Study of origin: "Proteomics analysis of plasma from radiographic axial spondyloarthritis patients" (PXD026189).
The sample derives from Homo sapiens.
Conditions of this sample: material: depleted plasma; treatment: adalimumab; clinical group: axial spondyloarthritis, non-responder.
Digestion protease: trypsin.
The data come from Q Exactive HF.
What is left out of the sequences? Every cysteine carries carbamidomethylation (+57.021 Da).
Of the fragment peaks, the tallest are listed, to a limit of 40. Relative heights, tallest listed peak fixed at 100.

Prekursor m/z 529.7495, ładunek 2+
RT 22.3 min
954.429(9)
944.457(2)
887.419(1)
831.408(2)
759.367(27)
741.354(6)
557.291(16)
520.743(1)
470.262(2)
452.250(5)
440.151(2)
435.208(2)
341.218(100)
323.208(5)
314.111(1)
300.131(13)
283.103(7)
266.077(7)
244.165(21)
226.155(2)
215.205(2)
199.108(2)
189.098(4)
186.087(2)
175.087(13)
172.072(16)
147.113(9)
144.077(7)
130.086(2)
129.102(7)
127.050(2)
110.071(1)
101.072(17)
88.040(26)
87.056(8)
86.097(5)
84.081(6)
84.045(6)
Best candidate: NGQW(ox)SEPPK (probable)
Formula: C46H67N13O16
Error: +1.5 ppm
Bonds covered: 8 of 8
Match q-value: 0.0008
Residues the ladder does not order: none
Ion assignments:
mz,ion
147.113,y(1)
244.165,y(2)
341.218,y(3)
470.262,y(4)
557.291,y(5)
759.367,y(6)
887.419,y(7)
944.457,y(8)
172.072,b(2)
300.131,b(3)
129.102,y(1)-H2O
130.086,y(1)-NH3
226.155,y(2)-H2O
323.208,y(3)-H2O
452.250,y(4)-H2O
741.354,y(6)-H2O
435.208,y(7)-H2O^2
283.103,b(3)-NH3
87.056,a(1)
144.077,a(2)
520.743,prec-H2O^2
186.087,GQ internal
84.045,immonium E-H2O
84.081,immonium K-NH3
101.072,immonium Q